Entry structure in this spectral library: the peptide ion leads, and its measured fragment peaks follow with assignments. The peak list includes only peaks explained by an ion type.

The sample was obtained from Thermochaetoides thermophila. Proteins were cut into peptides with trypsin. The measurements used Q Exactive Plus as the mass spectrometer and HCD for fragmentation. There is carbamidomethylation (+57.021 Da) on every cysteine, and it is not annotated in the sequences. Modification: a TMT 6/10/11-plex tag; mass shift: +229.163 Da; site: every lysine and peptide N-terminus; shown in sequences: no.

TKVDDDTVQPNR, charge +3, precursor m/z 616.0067
{175.118, 36} [y1] {230.169, 43} [intact tag] {369.187, 32} [y3-NH3] {386.213, 26} [y3]
{451.788, 81} [b4++] {509.301, 73} [b5++] {566.814, 100} [b6++] {610.002, 38} [precursor-H2O+++]
{610.334, 62} [precursor-NH3+++] {666.873, 37} [b8++] {714.388, 74} [y6] {730.902, 70} [b9++]
{829.416, 52} [y7] {944.442, 50} [y8]
Reliability: 0.99

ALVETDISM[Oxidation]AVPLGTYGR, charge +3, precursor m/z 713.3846
{175.118, 5} [y1] {230.170, 8} [intact tag] {235.074, 6} [int(SM[Oxidation])] {306.111, 6} [int(SM[Oxidation]A)]
{382.207, 6} [y7++] {414.290, 5} [b2] {513.358, 9} [b3] {553.271, 10} [y5]
{642.405, 10} [b4] {666.354, 6} [y6] {743.450, 8} [b5] {746.383, 4} [y7-NH3]
{763.408, 100} [y7] {840.466, 4} [b6-H2O] {858.476, 58} [b6] {862.477, 9} [y8]
{933.515, 11} [y9] {971.560, 19} [b7] {1040.584, 10} [b8-H2O] {1058.591, 7} [b8]
{1103.582, 5} [y11-CH4SO]
Reliability: 0.99

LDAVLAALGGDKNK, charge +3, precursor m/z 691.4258
{230.170, 100} [intact tag] {315.258, 19} [a1] {343.253, 32} [b1] {376.275, 32} [y1]
{424.291, 92} [y3++] {458.280, 83} [b2] {490.318, 19} [y2] {510.315, 16} [y5++]
{529.318, 33} [b3] {538.826, 36} [y6++] {595.368, 24} [y7++] {628.386, 69} [b4]
{630.887, 24} [y8++] {666.406, 34} [y9++] {685.425, 25} [precursor-H2O+++] {722.947, 41} [y10++]
{741.470, 51} [b5] {772.482, 18} [y11++] {808.001, 55} [y12++] {812.508, 48} [b6]
{865.513, 41} [y13++] {883.544, 50} [b7] {996.628, 19} [b8] {1076.645, 51} [y6]
{1225.697, 26} [b11]
Reliability: 0.99

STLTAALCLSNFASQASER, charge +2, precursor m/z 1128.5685
{175.118, 50} [y1] {230.169, 84} [intact tag] {317.201, 36} [b1] {418.249, 50} [b2]
{462.229, 14} [y4] {503.339, 27} [a3] {531.332, 68} [b3] {632.380, 92} [b4]
{677.320, 20} [y6] {685.406, 18} [b5-H2O] {703.417, 97} [b5] {746.458, 14} [a6]
{748.357, 17} [y7] {774.454, 99} [b6] {887.538, 59} [b7] {895.425, 15} [y8]
{1009.468, 20} [y9] {1047.571, 39} [b8] {1096.498, 40} [y10] {1119.569, 55} [precursor-H2O++]
{1120.068, 100} [precursor-NH3++] {1160.646, 17} [b9] {1209.582, 37} [y11] {1247.681, 16} [b10]
{1361.719, 13} [b11] {1369.613, 65} [y12] {1482.699, 50} [y13] {1553.739, 48} [y14]
{1624.766, 31} [y15] {1725.815, 31} [y16]
Reliability: 0.90